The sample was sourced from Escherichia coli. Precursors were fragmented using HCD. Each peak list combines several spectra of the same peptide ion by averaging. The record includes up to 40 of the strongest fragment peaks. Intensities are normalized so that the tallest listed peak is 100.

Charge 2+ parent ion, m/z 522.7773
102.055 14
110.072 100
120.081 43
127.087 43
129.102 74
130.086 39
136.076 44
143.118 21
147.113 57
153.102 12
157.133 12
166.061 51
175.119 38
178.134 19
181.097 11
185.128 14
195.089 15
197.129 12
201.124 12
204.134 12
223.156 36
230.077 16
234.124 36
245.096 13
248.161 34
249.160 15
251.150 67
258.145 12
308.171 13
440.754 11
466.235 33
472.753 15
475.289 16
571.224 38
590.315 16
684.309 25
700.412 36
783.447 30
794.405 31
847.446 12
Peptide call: LHGFN[Deamidated]NLTK
ID confidence: 90%
Competing matches: LHGFNN[Deamidated]LTK, probability 10%
Too few site-determining ions to place the modification firmly.
Elemental formula: C47H73N13O14 | Calculated monoisotopic mass: 1043.5400 Da | Matched intensity: 54% | Backbone bonds with an ion: 8 of 8 | Protein match: S-adenosylmethionine decarboxylase proenzyme (speD, P0A7F6) | Organism: Escherichia coli
Matched peaks for the first candidate: [(110.072, "Imm-H"), (120.081, "Imm-F"), (129.102, "y1-H2O"), (130.086, "y1-NH3"), (147.113, "y1"), (195.089, "int HG"), (223.156, "a2"), (230.077, "int N[Deamidated]N"), (248.161, "y2"), (251.150, "b2"), (308.171, "b3"), (466.235, "y8 2+"), (475.289, "y4"), (590.315, "y5"), (684.309, "b6"), (794.405, "y7")]